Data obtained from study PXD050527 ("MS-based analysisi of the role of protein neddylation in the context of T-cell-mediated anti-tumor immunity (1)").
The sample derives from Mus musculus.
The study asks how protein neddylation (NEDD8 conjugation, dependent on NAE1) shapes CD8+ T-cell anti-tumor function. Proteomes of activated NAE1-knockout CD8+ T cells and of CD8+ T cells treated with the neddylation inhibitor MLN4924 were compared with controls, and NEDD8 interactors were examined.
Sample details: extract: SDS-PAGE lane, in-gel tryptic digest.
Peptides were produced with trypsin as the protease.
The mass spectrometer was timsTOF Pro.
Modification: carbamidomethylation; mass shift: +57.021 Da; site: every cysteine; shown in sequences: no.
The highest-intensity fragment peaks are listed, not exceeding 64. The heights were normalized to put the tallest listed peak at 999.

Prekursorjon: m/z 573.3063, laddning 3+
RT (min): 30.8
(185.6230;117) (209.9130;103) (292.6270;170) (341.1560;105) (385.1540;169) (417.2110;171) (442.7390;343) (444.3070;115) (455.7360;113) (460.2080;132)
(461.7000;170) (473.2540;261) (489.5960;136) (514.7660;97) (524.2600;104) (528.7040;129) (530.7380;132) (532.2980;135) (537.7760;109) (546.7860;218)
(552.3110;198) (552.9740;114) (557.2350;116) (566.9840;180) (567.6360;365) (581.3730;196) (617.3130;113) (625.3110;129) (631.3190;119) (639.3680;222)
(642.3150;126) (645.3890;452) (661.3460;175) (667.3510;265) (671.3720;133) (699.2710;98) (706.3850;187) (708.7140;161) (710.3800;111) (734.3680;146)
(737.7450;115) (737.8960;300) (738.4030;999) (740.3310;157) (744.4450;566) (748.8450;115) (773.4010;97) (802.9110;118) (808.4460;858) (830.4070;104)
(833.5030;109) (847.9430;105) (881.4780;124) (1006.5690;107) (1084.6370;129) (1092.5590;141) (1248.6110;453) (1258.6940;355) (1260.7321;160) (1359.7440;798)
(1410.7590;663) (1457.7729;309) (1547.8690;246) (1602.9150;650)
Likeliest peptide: DKDTLSIHYLM[Oxidation]LPR [0.90]
Calculated monoisotopic mass: 1716.8869 Da
Intensity explained: 32%
Bonds covered: 6 of 13
Protein match: Isoleucine--tRNA ligase, cytoplasmic (Iars1, Q8BU30)
Species: Mus musculus
Order not shown by the fragments: D1-K2, L5-I7, Y9-L10, M11-R14
What each peak is:
(185.6230;117)(?) (209.9130;103)(?) (292.6270;170)(?) (341.1560;105)(?) (385.1540;169)(?) (417.2110;171)(?) (442.7390;343)(?) (444.3070;115)(?) (455.7360;113)(b8 2+) (460.2080;132)(b4)
(461.7000;170)(?) (473.2540;261)(y7 2+) (489.5960;136)(?) (514.7660;97)(?) (524.2600;104)(?) (528.7040;129)(?) (530.7380;132)(?) (532.2980;135)(y4) (537.7760;109)(?) (546.7860;218)(?)
(552.3110;198)(?) (552.9740;114)(?) (557.2350;116)(?) (566.9840;180)(?) (567.6360;365)(p-NH3 3+) (581.3730;196)(?) (617.3130;113)(?) (625.3110;129)(?) (631.3190;119)(?) (639.3680;222)(?)
(642.3150;126)(b6-H2O) (645.3890;452)(?) (661.3460;175)(?) (667.3510;265)(?) (671.3720;133)(y11-H2O 2+) (699.2710;98)(?) (706.3850;187)(?) (708.7140;161)(?) (710.3800;111)(?) (734.3680;146)(?)
(737.7450;115)(?) (737.8960;300)(y12 2+) (738.4030;999)(?) (740.3310;157)(?) (744.4450;566)(y6-CH4SO) (748.8450;115)(?) (773.4010;97)(b7) (802.9110;118)(?) (808.4460;858)(y6) (830.4070;104)(?)
(833.5030;109)(?) (847.9430;105)(?) (881.4780;124)(?) (1006.5690;107)(?) (1084.6370;129)(?) (1092.5590;141)(?) (1248.6110;453)(?) (1258.6940;355)(y10) (1260.7321;160)(?) (1359.7440;798)(y11)
(1410.7590;663)(?) (1457.7729;309)(y12-NH3) (1547.8690;246)(?) (1602.9150;650)(?)